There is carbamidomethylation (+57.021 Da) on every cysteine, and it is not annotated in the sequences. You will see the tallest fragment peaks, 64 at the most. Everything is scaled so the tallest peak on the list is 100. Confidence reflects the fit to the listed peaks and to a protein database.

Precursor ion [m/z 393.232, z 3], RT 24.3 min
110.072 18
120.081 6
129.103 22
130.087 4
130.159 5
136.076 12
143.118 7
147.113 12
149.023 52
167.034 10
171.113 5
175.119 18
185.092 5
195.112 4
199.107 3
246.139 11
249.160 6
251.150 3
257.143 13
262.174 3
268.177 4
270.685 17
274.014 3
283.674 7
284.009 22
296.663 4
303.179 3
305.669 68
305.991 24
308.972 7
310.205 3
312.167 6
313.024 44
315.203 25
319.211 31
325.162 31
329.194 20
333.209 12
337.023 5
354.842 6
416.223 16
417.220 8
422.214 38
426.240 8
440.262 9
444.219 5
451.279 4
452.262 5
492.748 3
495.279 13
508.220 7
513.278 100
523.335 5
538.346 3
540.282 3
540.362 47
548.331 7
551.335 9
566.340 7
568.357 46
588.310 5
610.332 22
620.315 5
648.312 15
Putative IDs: {"KRPSVPPSPGR": "99%"}
Modifications: none | Matched intensity: 43% | Backbone bonds with an ion: 5 of 10 | Species: Homo sapiens | Residues the ladder does not order: K1-V5, P9-G10
Fragment assignments: y1 = 175.12; y5^2 = 257.14; b2-NH3 = 268.18; y6-H2O^2 = 296.66; y6^2 = 305.67; y3-NH3 = 312.17; y3 = 329.19; b6^2 = 333.21; y4 = 416.22; RPSV internal = 440.26; b4-H2O = 451.28; b4-NH3 = 452.26; y5 = 513.28; a5 = 540.36; b5-NH3 = 551.34; b5 = 568.36; y6 = 610.33

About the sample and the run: The sample analysed here came from Homo sapiens. Proteolysis was carried out with trypsin. How were the ions fragmented? By HCD.